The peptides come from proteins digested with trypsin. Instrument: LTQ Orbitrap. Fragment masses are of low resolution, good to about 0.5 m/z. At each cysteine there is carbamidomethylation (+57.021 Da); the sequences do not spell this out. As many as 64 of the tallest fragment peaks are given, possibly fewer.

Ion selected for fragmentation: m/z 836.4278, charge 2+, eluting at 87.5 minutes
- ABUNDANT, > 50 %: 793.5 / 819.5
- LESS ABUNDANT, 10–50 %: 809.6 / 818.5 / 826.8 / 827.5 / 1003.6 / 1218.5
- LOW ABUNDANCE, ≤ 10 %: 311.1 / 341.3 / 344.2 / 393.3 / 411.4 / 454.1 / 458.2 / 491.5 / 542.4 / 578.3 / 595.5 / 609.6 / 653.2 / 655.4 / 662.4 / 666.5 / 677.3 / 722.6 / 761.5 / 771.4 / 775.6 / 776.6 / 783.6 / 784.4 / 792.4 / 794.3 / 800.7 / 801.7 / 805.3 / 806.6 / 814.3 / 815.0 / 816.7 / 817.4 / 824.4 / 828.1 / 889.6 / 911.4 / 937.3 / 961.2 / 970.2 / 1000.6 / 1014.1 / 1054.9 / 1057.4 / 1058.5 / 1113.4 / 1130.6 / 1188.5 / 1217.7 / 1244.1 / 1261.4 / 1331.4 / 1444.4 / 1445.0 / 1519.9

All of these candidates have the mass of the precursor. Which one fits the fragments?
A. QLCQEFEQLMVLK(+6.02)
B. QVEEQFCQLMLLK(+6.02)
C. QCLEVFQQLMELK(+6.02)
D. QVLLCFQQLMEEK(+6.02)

Answer: D
The counts of b and y ions that match are 3 for A, 6 for B, 1 for C and 19 for D.

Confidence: 99%
Fragment matches: 411.4 [y3]; 454.1 [b4]; 542.4 [y4]; 655.4 [y5]; 666.5 [y10 2+]; 761.5 [b6]; 827.5 [precursor-H2O 2+]; 911.4 [y7]; 1000.6 [b8-NH3]; 1058.5 [y8]; 1113.4 [b9-NH3]; 1130.6 [b9]; 1218.5 [y9]; 1261.4 [b10]; 1331.4 [y10]